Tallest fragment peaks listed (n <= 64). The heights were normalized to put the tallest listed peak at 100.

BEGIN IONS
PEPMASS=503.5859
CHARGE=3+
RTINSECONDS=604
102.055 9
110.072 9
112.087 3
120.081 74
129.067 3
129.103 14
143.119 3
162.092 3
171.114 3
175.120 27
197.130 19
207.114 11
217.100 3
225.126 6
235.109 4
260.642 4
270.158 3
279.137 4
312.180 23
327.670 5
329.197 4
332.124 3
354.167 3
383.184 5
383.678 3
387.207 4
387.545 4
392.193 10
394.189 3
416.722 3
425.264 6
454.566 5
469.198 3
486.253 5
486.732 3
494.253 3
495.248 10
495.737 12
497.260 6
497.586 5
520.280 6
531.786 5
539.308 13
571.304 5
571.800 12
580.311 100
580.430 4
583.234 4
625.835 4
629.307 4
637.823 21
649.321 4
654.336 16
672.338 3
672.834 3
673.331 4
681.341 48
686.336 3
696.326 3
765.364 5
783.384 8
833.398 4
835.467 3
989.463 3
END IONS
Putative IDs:
- FSDPSRAVEHAHR, probability 99%
Theoretical neutral mass: 1507.7280 Da
Precursor error: +5.2 ppm
Intensity explained: 68%
Cleavages seen: 8 of 12
Protein: Dihydropteroate synthase (SAMN02745219_01051, A0A1M6DY68)
Protein positions: 159-171
Precursor neutral mass: 1507.736 Da
Annotated peaks:
102.06,imm E
110.07,imm H
112.09,imm R-NH3
120.08,imm F
143.12,AV-CO internal
171.11,AV internal
175.12,y1
207.11,a2
217.10,b2-H2O
235.11,b2
260.64,y4++
312.18,y2
332.12,b3-H2O
387.21,y10+++
387.55,y10+++ isotope
454.57,y12+++
486.73,b9-NH3++
495.25,b9++
497.59,prec-H2O+++
520.28,y4
531.79,y9++
571.30,y10-H2O++
571.80,y10-NH3++
580.31,y10++
629.31,y11-NH3++
637.82,y11++
649.32,y5
672.34,y12-H2O++
672.83,y12-NH3++
673.33,y12-NH3++ isotope
681.34,y12++

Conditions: The sample was sourced from Desulfofundulus sp. TPOSR. Sample conditions: strain: TPOSR (DSM 110707); genome: GCF_011393055.1; material: cells; time: mid-exponential phase. Peptides were produced with trypsin as the protease. Precursors were fragmented using HCD; instrument: Orbitrap Exploris 480.